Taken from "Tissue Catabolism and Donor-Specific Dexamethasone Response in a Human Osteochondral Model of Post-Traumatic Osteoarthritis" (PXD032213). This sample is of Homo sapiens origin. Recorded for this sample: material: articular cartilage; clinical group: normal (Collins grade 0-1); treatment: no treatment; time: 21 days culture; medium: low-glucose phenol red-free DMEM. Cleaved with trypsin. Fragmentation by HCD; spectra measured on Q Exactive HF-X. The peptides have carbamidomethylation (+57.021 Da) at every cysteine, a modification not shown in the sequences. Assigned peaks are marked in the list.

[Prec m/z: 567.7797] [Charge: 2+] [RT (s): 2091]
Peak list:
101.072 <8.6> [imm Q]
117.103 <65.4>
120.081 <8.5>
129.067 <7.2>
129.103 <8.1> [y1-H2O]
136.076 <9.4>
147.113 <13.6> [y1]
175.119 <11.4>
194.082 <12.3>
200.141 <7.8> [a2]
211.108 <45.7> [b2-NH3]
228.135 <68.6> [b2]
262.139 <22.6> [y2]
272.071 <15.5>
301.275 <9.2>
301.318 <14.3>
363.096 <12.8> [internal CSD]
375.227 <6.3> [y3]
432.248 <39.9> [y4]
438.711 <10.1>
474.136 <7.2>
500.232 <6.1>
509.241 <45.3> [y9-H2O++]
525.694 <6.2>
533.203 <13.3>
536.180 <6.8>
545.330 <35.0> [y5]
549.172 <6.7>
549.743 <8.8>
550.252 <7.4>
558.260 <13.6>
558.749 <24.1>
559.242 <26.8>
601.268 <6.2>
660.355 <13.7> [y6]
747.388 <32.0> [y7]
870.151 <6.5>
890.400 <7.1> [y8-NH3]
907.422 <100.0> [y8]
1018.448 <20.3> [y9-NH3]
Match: VQCSDLGLDK, very strong
Modified residues: only the fixed ones
Monoisotopic mass: 1133.5387 Da
Precursor mass error: +5.4 ppm
Protein: Decorin (DCN, P07585)
Position in protein: 65-74
Measured neutral mass: 1133.545 Da
Peptide ends: one end was not made by the enzyme
Residues the ladder does not order: V1-Q2